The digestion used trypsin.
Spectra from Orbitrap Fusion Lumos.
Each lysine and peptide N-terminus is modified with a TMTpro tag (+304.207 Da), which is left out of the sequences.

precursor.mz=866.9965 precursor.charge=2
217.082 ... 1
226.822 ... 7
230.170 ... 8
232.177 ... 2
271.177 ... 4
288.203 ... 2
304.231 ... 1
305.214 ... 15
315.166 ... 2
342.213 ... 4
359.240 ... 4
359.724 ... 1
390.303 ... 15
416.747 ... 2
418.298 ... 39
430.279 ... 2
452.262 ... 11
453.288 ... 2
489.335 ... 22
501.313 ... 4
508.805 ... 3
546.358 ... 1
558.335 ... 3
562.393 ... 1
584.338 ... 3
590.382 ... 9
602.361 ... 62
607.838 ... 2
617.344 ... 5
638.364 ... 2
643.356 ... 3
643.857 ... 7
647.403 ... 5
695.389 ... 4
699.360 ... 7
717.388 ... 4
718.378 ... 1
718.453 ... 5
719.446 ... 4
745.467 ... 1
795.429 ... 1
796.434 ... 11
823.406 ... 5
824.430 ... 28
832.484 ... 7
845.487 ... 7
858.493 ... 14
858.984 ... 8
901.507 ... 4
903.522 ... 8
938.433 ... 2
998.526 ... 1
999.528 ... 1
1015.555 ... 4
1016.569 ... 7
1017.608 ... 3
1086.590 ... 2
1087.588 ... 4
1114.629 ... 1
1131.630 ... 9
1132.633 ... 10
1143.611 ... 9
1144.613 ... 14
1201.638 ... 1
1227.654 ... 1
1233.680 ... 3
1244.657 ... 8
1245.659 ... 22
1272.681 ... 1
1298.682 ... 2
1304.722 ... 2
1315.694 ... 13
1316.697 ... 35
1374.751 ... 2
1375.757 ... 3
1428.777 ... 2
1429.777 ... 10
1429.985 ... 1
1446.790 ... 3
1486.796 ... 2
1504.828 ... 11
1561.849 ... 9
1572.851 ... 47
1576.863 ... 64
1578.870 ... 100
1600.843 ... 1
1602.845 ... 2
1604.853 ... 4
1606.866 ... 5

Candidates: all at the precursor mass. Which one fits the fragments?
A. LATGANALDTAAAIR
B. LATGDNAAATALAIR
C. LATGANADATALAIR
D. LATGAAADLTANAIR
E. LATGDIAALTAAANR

LATGANALDTAAAIR, labeled A. Totals of matched b and y ions: 20 for A, 11 for B, 16 for C, 13 for D and 10 for E.

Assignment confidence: almost certain, 99%
Explained peaks:
y2-NH3: 271.177
y2: 288.203
cleaved tag: 305.214
int(TAAA): 315.166
y3-NH3: 342.213
y3: 359.240
a1: 390.303
b1: 418.298
y4: 430.279
b2: 489.335
y5: 501.313
a3: 562.393
b3: 590.382
y6: 602.361
b4: 647.403
y7: 717.388
b6: 832.484
y9: 901.507
b7: 903.522
y10-NH3: 998.526
y10-NH3 M+1: 999.528
y10: 1015.555
y11: 1086.590
b9: 1131.630
b9 M+1: 1132.633
y12: 1143.611
y13: 1244.657
y14: 1315.694
b12: 1374.751